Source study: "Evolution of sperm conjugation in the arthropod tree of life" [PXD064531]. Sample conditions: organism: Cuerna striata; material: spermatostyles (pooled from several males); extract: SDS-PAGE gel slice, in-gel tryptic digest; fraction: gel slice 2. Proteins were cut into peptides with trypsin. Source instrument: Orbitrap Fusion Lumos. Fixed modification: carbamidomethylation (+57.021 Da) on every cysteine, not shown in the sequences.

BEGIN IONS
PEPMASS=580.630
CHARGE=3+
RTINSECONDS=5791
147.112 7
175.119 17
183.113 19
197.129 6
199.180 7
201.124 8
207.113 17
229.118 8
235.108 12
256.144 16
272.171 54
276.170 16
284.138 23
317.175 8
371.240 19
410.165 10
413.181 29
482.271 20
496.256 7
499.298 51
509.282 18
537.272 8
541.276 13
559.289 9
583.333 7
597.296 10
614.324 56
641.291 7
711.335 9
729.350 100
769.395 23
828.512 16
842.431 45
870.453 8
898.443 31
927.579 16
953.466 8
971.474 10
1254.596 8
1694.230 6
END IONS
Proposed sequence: [Gln->pyro-Glu]-QVFKPWELDDQVPR
Confidence: 99%
Modified residues: cyclisation to pyroglutamate on the N-terminus
Formula: C81H118N20O23
Explained intensity: 81%
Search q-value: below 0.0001
Neutral mass: 1738.868 Da
Order not fixed by the main ion series: Q1-K4, P5-W6
Annotated peaks: 175.119 y1; 183.113 a2; 197.129 internal-VP; 201.124 internal-LD-CO; 229.118 internal-LD; 256.144 internal-PW-CO; 272.171 y2; 276.170 internal-FK; 284.138 internal-PW; 371.240 y3; 413.181 internal-PWE; 482.271 y4-NH3; 499.298 y4; 541.276 internal-KPWE; 597.296 y5-NH3; 614.324 y5; 641.291 internal-PWELD; 711.335 y6-H2O; 729.350 y6; 769.395 b6; 842.431 y7; 870.453 a7; 898.443 b7; 953.466 y8-H2O; 971.474 y8; 1254.596 y10